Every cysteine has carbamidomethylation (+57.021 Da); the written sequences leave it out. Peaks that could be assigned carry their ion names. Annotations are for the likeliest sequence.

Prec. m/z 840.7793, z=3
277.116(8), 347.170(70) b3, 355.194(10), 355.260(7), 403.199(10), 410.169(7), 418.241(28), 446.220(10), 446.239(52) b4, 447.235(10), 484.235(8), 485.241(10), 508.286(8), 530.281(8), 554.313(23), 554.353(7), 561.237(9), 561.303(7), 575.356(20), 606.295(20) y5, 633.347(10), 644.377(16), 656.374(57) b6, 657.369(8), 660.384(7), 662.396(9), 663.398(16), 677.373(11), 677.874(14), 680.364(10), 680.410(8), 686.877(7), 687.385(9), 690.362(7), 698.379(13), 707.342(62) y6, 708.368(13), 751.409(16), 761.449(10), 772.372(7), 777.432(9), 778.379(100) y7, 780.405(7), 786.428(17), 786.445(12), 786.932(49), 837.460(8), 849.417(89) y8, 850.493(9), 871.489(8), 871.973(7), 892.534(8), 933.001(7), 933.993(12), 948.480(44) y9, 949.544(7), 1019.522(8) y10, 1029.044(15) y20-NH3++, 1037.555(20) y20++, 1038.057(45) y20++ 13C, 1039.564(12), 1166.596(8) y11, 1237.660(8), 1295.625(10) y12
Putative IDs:
- AQFVPLPVSVSVEFAVAATDCIAK as its M+1 isotope (0.85)
Molecular formula: C115H183N27O34S | Monoisotopic mass: 2518.3141 Da | Intensity explained: 52% | Protein match: Alpha-2-HS-glycoprotein (AHSG, P12763) | Protein positions: 188-211 | Protein's organism: Bos taurus | Precursor neutral mass: 2519.316 Da (M+1 peak) | Order not shown by the fragments: A1-F3, P5-L6, P7-V12, D20-K24

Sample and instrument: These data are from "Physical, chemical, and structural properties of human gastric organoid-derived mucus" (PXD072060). Species in the dataset: Homo sapiens and Sus scrofa domesticus. Experimental condition: material: bioengineered gastric mucus (organoid air-liquid interface monolayer); strain: gastric organoid. Protease: trypsin. Spectra were acquired on Bruker Daltonics timsTOF series.